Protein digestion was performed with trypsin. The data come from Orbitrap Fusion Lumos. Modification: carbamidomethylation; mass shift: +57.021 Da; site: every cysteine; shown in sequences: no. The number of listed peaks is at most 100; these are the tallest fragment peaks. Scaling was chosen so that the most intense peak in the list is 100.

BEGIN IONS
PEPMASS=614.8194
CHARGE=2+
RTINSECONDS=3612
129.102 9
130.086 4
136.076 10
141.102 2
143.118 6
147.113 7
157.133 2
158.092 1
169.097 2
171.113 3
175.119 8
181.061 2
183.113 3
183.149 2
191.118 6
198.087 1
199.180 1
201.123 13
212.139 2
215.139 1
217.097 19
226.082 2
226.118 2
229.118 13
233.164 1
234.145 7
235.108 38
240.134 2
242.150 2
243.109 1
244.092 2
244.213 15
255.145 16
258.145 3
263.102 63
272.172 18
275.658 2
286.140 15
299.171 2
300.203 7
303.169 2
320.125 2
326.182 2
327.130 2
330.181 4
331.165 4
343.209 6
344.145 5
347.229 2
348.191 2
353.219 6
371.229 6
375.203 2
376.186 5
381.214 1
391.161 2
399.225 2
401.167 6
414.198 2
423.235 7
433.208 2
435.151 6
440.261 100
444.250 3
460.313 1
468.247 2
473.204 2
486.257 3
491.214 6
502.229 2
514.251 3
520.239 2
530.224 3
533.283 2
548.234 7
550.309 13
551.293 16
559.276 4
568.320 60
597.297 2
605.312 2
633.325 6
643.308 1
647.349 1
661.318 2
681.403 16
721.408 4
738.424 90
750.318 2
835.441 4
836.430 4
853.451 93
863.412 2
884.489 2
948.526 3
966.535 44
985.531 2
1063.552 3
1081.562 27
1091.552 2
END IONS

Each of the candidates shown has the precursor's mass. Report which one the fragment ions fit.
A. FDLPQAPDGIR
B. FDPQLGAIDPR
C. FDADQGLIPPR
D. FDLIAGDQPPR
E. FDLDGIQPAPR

E
Match counts for b and y ions: 6 for A, 5 for B, 5 for C, 7 for D and 15 for E.

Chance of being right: 99%
Identified fragments:
internal PA-CO 141.102
internal GI-CO 143.118
y(1)-NH3 158.092
internal PA 169.097
internal GI 171.113
y(1) 175.119
internal DL-CO 201.123
internal QP 226.118
internal DL 229.118
a(2) 235.108
internal IQ 242.150
y(2)-NH3 255.145
b(2) 263.102
y(2) 272.172
internal LDG 286.140
internal GIQ 299.171
y(3)-NH3 326.182
y(3) 343.209
internal DLD 344.145
a(3) 348.191
b(3) 376.186
internal LDGI 399.225
internal DLDG 401.167
internal DGIQ 414.198
y(4)-NH3 423.235
y(4) 440.261
b(4)-H2O 473.204
b(4) 491.214
a(5) 520.239
b(5)-H2O 530.224
b(5) 548.234
y(5)-NH3 551.293
y(5) 568.320
a(6) 633.325
b(6)-H2O 643.308
b(6) 661.318
y(6) 681.403
y(7) 738.424
y(8)-H2O 835.441
y(8)-NH3 836.430
y(8) 853.451
y(9)-H2O 948.526
y(9) 966.535
y(10)-H2O 1063.552
y(10) 1081.562